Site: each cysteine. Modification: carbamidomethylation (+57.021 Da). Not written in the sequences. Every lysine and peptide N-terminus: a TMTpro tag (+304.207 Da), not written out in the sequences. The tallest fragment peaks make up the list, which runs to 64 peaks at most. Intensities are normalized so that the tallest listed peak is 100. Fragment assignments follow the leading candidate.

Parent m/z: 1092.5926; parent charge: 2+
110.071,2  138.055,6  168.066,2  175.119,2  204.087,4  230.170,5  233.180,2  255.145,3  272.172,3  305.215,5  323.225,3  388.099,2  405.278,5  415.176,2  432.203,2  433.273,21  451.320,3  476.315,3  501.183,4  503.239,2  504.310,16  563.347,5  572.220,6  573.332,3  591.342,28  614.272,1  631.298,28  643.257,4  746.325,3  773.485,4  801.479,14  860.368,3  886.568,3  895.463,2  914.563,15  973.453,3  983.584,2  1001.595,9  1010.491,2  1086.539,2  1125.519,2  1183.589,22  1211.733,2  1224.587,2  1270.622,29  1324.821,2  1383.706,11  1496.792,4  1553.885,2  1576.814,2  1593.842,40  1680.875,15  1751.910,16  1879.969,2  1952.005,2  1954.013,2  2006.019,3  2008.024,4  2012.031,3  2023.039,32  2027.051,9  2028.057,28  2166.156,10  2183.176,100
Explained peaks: 175.119 y1; 272.172 y2; 432.203 y3; 503.239 y4; 631.298 y5; 746.325 y6; 860.368 y7; 973.453 y8; 1086.539 y9; 1183.589 y10; 1270.622 y11; 1383.706 y12; 1496.792 y13; 1593.842 y14; 1680.875 y15; 1751.910 y16; 433.273 b1; 504.310 b2; 591.342 b3; 801.479 b5; 914.563 b6; 1001.595 b7; 1211.733 b9; 1324.821 b10; 1553.885 b12; 255.145 y2-NH3; 415.176 y3-NH3; 614.272 y5-NH3; 1576.814 y14-NH3; 573.332 b3-H2O; 983.584 b7-H2O; 405.278 a1; 476.315 a2; 563.347 a3; 773.485 a5; 886.568 a6; 305.215 intact tag
Putative peptide: QASPLISPLLNDQACPR
Posterior probability: 0.99
Modifications: only the fixed ones
Calculated mass: 2183.1693 Da
Mass error: +0.6 ppm
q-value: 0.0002
Precursor neutral mass: 2183.171 Da

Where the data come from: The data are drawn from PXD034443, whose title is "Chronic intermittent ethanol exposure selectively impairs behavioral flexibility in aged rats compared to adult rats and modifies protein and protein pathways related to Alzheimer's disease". organism=Rattus norvegicus. The sample: material: hippocampus; time: young adult (8 weeks old at start); tmt mix: ethanol gavage and water gavage rats; fraction: 7. Protein cleavage by trypsin. Instrument used: Q Exactive HF.